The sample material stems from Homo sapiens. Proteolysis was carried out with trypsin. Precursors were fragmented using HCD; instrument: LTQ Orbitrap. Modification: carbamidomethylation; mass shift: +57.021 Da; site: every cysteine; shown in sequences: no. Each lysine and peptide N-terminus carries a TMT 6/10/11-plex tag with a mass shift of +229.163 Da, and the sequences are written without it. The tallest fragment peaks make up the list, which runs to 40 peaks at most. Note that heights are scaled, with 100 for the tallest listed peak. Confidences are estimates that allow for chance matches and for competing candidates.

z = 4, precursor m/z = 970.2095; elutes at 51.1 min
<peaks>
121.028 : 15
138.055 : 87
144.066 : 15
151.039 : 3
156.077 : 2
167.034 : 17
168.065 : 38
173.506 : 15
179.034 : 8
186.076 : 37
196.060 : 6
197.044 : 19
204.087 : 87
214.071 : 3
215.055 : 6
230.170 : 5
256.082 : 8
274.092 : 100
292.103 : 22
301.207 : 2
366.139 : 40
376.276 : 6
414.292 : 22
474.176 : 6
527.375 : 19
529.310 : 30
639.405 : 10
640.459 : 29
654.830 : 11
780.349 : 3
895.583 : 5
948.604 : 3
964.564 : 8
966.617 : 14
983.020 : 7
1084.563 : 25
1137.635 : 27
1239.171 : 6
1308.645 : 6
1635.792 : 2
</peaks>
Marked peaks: no assignments
Ranked matches: unidentified
Neutral mass: 3876.809 Da